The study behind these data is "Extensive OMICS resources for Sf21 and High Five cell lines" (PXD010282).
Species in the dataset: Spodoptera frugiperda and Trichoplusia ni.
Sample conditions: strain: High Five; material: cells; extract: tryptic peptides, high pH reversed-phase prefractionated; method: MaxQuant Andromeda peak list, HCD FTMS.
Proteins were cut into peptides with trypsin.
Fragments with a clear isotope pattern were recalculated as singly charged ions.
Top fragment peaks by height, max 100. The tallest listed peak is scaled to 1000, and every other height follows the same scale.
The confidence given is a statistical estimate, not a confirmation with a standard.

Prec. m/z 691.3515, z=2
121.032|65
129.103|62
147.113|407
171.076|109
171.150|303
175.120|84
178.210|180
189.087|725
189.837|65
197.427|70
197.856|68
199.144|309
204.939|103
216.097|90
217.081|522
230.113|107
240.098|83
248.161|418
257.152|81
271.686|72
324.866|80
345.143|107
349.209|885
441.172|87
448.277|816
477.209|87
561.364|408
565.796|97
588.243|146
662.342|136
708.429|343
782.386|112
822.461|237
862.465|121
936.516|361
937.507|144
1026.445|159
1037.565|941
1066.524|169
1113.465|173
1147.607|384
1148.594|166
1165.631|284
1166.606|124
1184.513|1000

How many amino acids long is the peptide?
12 residues in total.

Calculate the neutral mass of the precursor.
Result 1380.688 Da; calc: (m/z − 1.00728) × 2.

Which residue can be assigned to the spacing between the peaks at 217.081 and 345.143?
The step is 128.062; glutamine (Q) has residue mass 128.059 and matches it.

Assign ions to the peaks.
y1-H2O+ = 129.10, y1+ = 147.11, a2+ = 189.09, internal TN = 216.10, b2+ = 217.08, internal QT = 230.11, y2+ = 248.16, b3+ = 345.14, y3+ = 349.21, y4+ = 448.28, internal TNNF = 477.21, y5+ = 561.36, y6+ = 708.43, y7+ = 822.46, y8+ = 936.52, y9+ = 1037.57, y10-H2O+ = 1147.61, y10-NH3+ = 1148.59, y10+ = 1165.63

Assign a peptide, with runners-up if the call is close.
SEQTNNFIVTTK - secure, 99%

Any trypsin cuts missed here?
No missed sites.

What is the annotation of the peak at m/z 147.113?
You are looking at y1+ at m/z 147.113, which corresponds to the last residue (K), charge 1+.

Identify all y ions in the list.
y1, y2, y3, y4, y5, y6, y7, y8, y9 and y10.